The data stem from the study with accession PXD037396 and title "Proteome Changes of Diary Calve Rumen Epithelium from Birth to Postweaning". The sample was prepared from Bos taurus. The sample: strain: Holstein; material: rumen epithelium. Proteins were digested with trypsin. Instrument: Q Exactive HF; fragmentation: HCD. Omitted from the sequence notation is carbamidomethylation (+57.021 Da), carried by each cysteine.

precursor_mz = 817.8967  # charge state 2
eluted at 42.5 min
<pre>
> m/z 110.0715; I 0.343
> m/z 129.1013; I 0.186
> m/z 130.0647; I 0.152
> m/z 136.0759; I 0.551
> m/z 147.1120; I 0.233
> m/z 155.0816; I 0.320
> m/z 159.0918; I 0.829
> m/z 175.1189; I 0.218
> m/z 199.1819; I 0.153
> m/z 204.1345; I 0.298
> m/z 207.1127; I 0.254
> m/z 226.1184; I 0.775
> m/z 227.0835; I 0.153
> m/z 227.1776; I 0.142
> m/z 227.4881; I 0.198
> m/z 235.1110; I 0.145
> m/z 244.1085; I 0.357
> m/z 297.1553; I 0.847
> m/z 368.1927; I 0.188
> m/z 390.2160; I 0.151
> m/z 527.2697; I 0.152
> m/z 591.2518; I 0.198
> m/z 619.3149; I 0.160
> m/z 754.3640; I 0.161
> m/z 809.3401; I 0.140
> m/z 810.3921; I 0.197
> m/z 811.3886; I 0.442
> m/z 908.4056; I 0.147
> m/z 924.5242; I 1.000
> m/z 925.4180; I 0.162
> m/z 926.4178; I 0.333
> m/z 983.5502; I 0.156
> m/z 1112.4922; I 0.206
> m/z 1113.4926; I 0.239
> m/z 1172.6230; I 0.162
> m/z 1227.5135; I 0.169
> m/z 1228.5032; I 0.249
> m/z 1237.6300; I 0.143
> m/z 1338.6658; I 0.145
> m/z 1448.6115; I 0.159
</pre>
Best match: [Delta:H(2)C(2)]-AGAAASESLFISNHAY
P(correct): 0.40
Competing matches: something else (0.60)
Neutral mass: 1633.779 Da
Assignments: 110.0715 -> imm. H; 136.0759 -> imm. Y; 155.0816 -> b2; 226.1184 -> b3; 297.1553 -> b4; 368.1927 -> b5; 591.2518 -> y5